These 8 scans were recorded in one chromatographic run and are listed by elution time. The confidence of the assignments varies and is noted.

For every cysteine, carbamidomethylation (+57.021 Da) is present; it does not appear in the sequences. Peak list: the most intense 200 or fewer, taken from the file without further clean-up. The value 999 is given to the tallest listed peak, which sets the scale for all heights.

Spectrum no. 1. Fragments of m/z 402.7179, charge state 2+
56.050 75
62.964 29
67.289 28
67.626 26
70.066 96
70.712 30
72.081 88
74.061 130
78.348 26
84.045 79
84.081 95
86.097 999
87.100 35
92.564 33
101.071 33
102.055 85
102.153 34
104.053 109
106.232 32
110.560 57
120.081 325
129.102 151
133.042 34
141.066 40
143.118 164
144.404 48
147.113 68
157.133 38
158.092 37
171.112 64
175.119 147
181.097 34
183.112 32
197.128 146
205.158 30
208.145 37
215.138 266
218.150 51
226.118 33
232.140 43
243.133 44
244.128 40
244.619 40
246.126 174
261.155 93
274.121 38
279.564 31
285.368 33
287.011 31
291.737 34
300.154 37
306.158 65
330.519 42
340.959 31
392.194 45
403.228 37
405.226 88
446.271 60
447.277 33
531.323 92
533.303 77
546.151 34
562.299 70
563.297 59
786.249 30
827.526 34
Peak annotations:
* 147.113 = y1
* 261.155 = y2
* 392.194 = y3
* 562.299 = y5
* 243.133 = b2
* 300.154 = b3
* 129.102 = y1-H2O
* 244.128 = y2-NH3
* 215.138 = a2
* 84.045 = immonium E-H2O
* 84.081 = immonium K-NH3
* 86.097 = immonium L/I
* 102.055 = immonium E
* 104.053 = immonium M
* 87.100 = immonium L/I M+1
Match: IEGLMNK
Confidence: 0.95
Also possible: none found
Mods: none; Matched intensity: 42%; Source protein: Fibrinogen alpha chain (fga, A0A671UFZ0); Organism: Sparus aurata; Order not shown by the fragments: I1-E2

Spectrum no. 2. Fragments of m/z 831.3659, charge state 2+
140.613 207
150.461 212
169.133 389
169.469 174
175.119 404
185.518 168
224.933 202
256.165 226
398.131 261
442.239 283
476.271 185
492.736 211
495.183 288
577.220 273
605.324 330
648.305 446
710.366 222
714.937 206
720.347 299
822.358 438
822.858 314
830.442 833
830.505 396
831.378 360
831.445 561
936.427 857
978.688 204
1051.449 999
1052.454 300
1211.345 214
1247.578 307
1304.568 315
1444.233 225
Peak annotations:
* 175.119 = y1
* 605.324 = y5
* 720.347 = y6
* 936.427 = y8
* 1051.449 = y9
* 1247.578 = y11
* 398.131 = b4-NH3
* 495.183 = b5-NH3
* 822.358 = p-H2O++
* 822.858 = p-H2O++ M+1
* 1052.454 = y9 M+1
Match: QNDGPVDSEDSTLER
Confidence: 0.90
Also possible: none found
Mods: none; Matched intensity: 42%; Source protein: Early endosome antigen 1 (EEA1, A0A671X967); Organism: Sparus aurata; Order not shown by the fragments: Q1-G4, P5-V6, S8-E9, S11-E14

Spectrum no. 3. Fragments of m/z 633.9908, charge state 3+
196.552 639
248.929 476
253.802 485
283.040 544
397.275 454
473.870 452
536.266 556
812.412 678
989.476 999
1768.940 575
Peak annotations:
* 536.266 = y5
* 812.412 = y7
* 989.476 = b10
Match: AAVGNHPVQDVYLSSNTK
Confidence: 0.60
Also possible: none found

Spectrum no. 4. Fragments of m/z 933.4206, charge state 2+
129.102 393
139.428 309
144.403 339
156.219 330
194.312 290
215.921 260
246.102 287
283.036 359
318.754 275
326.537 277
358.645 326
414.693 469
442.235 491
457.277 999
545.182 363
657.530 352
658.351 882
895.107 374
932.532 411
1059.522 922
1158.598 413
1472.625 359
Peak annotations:
* 457.277 = y4
* 658.351 = y6
* 1059.522 = y9
* 1158.598 = y10
* 545.182 = b5
* 129.102 = y1-H2O
Match: EDNGEYVCQLSNPVNK
Confidence: 0.90
Also possible: none found
Mods: only the fixed ones; Matched intensity: 42%; Order not shown by the fragments: E1-E5, C8-L10, S11-N12, P13-K16

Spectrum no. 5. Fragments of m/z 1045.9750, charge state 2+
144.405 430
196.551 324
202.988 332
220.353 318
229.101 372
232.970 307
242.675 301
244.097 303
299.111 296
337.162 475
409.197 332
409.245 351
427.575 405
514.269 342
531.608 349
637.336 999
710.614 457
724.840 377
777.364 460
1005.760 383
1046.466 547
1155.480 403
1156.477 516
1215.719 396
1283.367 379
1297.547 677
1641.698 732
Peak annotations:
* 409.245 = y3
* 637.336 = y5
* 1155.480 = y9
* 1297.547 = y11
* 1641.698 = y14
* 337.162 = b3
* 777.364 = b7-NH3
* 1156.477 = y9 M+1
Match: QAHLCALAANCDEPMYVK
Confidence: 0.90
Also possible: none found
Mods: only the fixed ones; Matched intensity: 40%; Source protein: 40S ribosomal protein S12 (RPS12, A0A671VSQ1); Organism: Sparus aurata; Order not shown by the fragments: Q1-H3, C5-L7, N10-E13, P14-M15, Y16-K18

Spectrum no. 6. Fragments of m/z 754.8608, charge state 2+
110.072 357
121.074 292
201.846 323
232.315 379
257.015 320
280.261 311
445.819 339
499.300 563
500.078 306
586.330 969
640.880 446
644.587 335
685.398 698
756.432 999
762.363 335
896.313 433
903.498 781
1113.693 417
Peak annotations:
* 499.300 = y4
* 586.330 = y5
* 685.398 = y6
* 903.498 = y8
Match: ACTGTDFAVSPNLR
Confidence: 0.90
Also possible: none found
Mods: only the fixed ones; Matched intensity: 35%; Source protein: Succinyl-CoA:3-ketoacid-coenzyme A transferase (OXCT2, A0A671V3I3); Organism: Sparus aurata; Order not shown by the fragments: A1-D6, F7-A8, P11-R14

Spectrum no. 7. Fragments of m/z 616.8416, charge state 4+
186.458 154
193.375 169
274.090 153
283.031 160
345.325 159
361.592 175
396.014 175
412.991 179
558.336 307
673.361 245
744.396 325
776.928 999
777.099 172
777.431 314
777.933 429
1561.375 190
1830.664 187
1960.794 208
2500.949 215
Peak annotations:
* 558.336 = y5
* 673.361 = y6
* 744.396 = y7
* 776.928 = b14++
* 777.431 = b14++ M+1
* 777.933 = b14++ M+2
Match: VQLRPTLRPAASFDPAADAQALR
Confidence: 0.60
Also possible: none found

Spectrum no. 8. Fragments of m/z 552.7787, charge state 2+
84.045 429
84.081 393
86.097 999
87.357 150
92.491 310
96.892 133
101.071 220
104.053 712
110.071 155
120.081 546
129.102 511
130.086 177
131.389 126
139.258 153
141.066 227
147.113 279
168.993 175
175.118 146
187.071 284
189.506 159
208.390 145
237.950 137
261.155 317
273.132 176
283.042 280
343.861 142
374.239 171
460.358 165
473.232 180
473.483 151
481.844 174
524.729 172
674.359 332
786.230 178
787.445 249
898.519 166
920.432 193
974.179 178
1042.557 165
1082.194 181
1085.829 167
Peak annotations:
* 147.113 = y1
* 261.155 = y2
* 374.239 = y3
* 674.359 = y5
* 787.445 = y6
* 187.071 = b2
* 129.102 = y1-H2O
* 130.086 = y1-NH3
* 84.081 = immonium K-NH3
* 86.097 = immonium L/I
* 104.053 = immonium M
Match: ADMLNWLNK
Confidence: 0.99
Also possible: none found
Mods: none; Matched intensity: 43%; Source protein: Carboxymethylenebutenolidase homolog (CMBL, A0A671XEN8); Organism: Sparus aurata; Order not shown by the fragments: A1-D2, N5-W6

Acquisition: The sample analysed here came from Sparus aurata. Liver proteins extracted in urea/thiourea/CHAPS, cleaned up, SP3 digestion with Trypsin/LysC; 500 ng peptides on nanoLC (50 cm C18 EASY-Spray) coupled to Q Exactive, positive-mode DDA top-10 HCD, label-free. Enzyme: trypsin. Note that the instrument was Q Exactive.